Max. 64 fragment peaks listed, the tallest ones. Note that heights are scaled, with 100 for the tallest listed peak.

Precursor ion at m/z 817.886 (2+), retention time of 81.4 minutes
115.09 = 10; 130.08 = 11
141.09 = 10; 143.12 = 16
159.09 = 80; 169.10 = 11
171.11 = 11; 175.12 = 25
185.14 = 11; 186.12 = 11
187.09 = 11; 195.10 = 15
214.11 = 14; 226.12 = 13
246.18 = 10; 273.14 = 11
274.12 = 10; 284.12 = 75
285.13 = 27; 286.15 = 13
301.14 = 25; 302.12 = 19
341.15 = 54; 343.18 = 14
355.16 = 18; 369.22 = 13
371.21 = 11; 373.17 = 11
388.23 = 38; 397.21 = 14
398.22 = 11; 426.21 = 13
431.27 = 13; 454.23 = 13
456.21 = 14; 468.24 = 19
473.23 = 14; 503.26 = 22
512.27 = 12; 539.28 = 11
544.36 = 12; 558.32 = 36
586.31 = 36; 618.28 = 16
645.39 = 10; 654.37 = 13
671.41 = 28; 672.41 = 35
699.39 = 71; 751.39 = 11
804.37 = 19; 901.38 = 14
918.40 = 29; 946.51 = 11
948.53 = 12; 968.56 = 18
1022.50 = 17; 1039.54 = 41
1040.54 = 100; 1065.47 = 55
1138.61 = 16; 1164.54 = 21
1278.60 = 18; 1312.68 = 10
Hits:
1) AVWNVFNWDDAAAR | 99%
Elemental formula: C75H103N21O21
Theoretical neutral mass: 1633.7637 Da
Matched intensity: 26%
Cleavages seen: 9 of 13
Protein match: Superoxide dismutase (Cgl2927, Q9APY3)
Position in protein: 181-194
Organism: Corynebacterium glutamicum
Precursor neutral mass: 1633.757 Da
Fragment ions:
115.09 = 10 "unknown"; 130.08 = 11 "unknown"
141.09 = 10 "unknown"; 143.12 = 16 "a(2)"
159.09 = 80 "W immonium"; 169.10 = 11 "unknown"
171.11 = 11 "unknown"; 175.12 = 25 "y(1)"
185.14 = 11 "unknown"; 186.12 = 11 "unknown"
187.09 = 11 "unknown"; 195.10 = 15 "unknown"
214.11 = 14 "unknown"; 226.12 = 13 "unknown"
246.18 = 10 "unknown"; 273.14 = 11 "unknown"
274.12 = 10 "unknown"; 284.12 = 75 "unknown"
285.13 = 27 "unknown"; 286.15 = 13 "unknown"
301.14 = 25 "unknown"; 302.12 = 19 "unknown"
341.15 = 54 "unknown"; 343.18 = 14 "unknown"
355.16 = 18 "unknown"; 369.22 = 13 "unknown"
371.21 = 11 "y(4)-NH3"; 373.17 = 11 "unknown"
388.23 = 38 "y(4)"; 397.21 = 14 "unknown"
398.22 = 11 "unknown"; 426.21 = 13 "unknown"
431.27 = 13 "unknown"; 454.23 = 13 "unknown"
456.21 = 14 "unknown"; 468.24 = 19 "unknown"
473.23 = 14 "unknown"; 503.26 = 22 "y(5)"
512.27 = 12 "unknown"; 539.28 = 11 "unknown"
544.36 = 12 "unknown"; 558.32 = 36 "unknown"
586.31 = 36 "unknown"; 618.28 = 16 "y(6)"
645.39 = 10 "unknown"; 654.37 = 13 "unknown"
671.41 = 28 "unknown"; 672.41 = 35 "unknown"
699.39 = 71 "unknown"; 751.39 = 11 "unknown"
804.37 = 19 "y(7)"; 901.38 = 14 "y(8)-NH3"
918.40 = 29 "y(8)"; 946.51 = 11 "unknown"
948.53 = 12 "unknown"; 968.56 = 18 "unknown"
1022.50 = 17 "unknown"; 1039.54 = 41 "unknown"
1040.54 = 100 "unknown"; 1065.47 = 55 "y(9)"
1138.61 = 16 "unknown"; 1164.54 = 21 "y(10)"
1278.60 = 18 "y(11)"; 1312.68 = 10 "unknown"
Another precursor seems to contribute: RGGMAILPQDVPADIAAETIANVK, 3+, precursor 817.44. Ions: b(6) 586.31 | y(6) 645.39 | b(7) 699.39 | b(11) 1138.61

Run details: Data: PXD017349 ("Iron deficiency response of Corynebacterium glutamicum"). The sample was sourced from Corynebacterium glutamicum ATCC 13032. The digest was prepared with trypsin. Acquisition instrument: TripleTOF 6600.